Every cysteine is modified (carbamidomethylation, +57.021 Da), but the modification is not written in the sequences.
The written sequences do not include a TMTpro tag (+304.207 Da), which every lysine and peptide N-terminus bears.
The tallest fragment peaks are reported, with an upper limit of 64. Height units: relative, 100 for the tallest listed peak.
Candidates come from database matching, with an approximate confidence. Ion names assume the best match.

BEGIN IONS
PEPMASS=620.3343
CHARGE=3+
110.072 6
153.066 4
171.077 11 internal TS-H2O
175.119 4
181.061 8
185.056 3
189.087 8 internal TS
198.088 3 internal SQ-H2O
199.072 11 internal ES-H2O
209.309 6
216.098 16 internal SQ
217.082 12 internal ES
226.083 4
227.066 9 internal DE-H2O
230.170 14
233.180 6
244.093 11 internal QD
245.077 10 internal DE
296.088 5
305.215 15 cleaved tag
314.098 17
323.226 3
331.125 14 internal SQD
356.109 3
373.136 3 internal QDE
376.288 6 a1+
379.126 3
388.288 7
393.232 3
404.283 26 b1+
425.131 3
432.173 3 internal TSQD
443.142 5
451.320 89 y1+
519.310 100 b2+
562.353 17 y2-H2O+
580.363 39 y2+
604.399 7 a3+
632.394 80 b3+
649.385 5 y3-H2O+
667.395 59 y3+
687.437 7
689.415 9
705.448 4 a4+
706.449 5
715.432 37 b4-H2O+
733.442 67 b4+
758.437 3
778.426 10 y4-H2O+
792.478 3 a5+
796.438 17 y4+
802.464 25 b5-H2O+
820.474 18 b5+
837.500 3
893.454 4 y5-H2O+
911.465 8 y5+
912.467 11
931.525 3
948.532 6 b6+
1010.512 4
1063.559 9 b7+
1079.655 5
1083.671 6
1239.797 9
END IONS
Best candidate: VDLTSQDESEK, 0.99
Calculated mass: 1857.9817 Da
Precursor mass error: -0.3 ppm
Matched intensity: 82%
Cleavages seen: 10 of 10
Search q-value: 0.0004
Protein: Very long-chain specific acyl-CoA dehydrogenase, mitochondrial (ACADVL, A0A9F2RBI8)
Observed mass: 1857.981 Da
Order taken from the database: none

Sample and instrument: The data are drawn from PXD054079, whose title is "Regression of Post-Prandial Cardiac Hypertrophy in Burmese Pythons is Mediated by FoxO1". The sample was prepared from Python bivittatus. Sample details: material: heart ventricle tissue; mixed: pooled feeding timepoints (TMT multiplex). Protease for the digest: trypsin. For these measurements the instrument was Q Exactive HF-X. Fragment m/z values are singly charged equivalents where a charge could be assigned, and as recorded otherwise.